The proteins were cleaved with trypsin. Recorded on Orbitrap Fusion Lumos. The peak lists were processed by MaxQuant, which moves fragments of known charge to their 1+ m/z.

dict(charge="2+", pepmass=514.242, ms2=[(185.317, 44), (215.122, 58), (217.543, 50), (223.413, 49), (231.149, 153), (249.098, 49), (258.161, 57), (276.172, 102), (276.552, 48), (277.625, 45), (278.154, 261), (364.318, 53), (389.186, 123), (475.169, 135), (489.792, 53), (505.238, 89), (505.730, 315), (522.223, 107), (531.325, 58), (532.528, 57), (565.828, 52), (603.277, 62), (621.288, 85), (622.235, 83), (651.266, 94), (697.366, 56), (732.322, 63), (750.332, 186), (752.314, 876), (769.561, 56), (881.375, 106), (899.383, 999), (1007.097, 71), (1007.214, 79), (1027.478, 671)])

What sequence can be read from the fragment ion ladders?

Precursor (2+) at m/z 514.242: neutral mass 1026.469 Da.

From the C-terminus, the y series, with water plus one proton (19.018) as its origin:
y2 278.154: +259.136 = maybe K + M; order not shown
y4 522.223: +244.069 = maybe D + E, or M(+15.99) + P; order not shown
y5 651.266: +129.043 = E
y6 752.314: +101.048 = T
y7 899.383: +147.069 = F
MH+ exceeds the last y ion by 128.09, corresponding to K

Series: b; read from: N-terminus; start: a proton (1.007):
b2 276.172: +275.165 = maybe F + K; order not shown
b? 621.288: +345.116 = an open gap
b? 750.332: +129.044 = E
b? 881.375: +131.043 = M
How far from the last b ion to MH+ minus water? 128.09 = K

b 621.288 plus y 522.223 differs from the neutral mass plus two protons by 115.03 = D

The peptide comes out as KFTEDEMK, calculated mass 1026.469 Da.

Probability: 0.99
Assigned peaks:
258.161: b2-H2O
276.172: b2
278.154: y2
389.186: y3-H2O
475.169: internal TEDE
505.238: precursor-H2O++
505.730: precursor-NH3++
522.223: y4
603.277: b5-H2O
621.288: b5
651.266: y5
732.322: b6-H2O
750.332: b6
752.314: y6
881.375: b7
899.383: y7
1027.478: precursor